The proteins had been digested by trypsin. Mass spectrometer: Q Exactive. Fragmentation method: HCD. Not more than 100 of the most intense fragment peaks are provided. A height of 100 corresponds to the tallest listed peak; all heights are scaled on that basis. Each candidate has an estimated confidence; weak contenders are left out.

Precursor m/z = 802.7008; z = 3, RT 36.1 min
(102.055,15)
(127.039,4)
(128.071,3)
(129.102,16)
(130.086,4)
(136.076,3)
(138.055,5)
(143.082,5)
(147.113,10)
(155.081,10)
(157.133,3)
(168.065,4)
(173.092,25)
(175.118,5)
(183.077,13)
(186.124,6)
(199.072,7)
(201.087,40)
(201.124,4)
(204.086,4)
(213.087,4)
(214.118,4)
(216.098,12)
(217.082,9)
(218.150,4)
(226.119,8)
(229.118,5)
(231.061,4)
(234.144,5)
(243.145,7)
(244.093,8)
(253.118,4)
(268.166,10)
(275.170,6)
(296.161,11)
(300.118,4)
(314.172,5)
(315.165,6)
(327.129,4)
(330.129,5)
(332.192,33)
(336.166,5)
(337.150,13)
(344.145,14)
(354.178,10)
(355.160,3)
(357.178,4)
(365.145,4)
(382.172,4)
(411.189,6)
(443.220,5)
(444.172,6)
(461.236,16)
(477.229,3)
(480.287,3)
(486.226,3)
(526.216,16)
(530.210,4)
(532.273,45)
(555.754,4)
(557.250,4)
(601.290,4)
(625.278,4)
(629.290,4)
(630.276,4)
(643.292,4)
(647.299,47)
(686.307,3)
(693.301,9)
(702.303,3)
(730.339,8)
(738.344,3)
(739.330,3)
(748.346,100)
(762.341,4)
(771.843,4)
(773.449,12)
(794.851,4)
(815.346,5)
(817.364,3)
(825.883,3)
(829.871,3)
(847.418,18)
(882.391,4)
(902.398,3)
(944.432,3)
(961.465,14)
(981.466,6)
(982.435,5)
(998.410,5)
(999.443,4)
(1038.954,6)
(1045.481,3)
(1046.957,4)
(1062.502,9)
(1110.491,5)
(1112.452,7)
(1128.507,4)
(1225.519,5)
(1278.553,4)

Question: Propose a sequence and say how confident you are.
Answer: EAIDDVNKNESETNVTN[+0.9840]AEGGAK (0.99)

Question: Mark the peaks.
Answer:
748.346  y8
647.299  y7
532.273  y6
201.087  b2
332.192  y4
173.092  a2
847.418  y9
129.102  y1-H2O
526.216  b5-H2O
461.236  y5
102.055  a1
344.145  internal IDD
961.465  y10
183.077  b2-H2O
216.098  internal TN
296.161  b3-H2O
147.113  y1
1062.502  y11
217.082  internal ES
730.339  y8-H2O
244.093  internal NE
243.145  internal NK
199.072  internal ES-H2O
981.466  b9-H2O
275.170  y3
411.189  b4-H2O
186.124  internal VN-CO
315.165  y4-NH3
444.172  internal DDVN
229.118  internal ID
330.129  internal DDV
314.172  b3
1110.491  b10-H2O
443.220  b8++
982.435  b9-NH3
625.278  b6-H2O
555.754  b10-H2O++
771.843  b14-NH3++
630.276  y7-NH3
214.118  internal VN
1128.507  b10
629.290  y7-H2O
218.150  y2
1046.957  y20++
201.124  y2-NH3
130.086  y1-NH3
882.391  y17++
231.061  internal DD
643.292  b6
829.871  b15++
1045.481  y11-NH3
944.432  y10-NH3
739.330  b7-H2O

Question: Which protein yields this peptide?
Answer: LD07162p (vig, Q9V426), residues 251 to 273.

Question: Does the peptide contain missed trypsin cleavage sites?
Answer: Missed sites: 1, after K8.

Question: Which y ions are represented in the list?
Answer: y1, y2, y3, y4, y5, y6, y7, y8, y9, y10, y11, y17 and y20.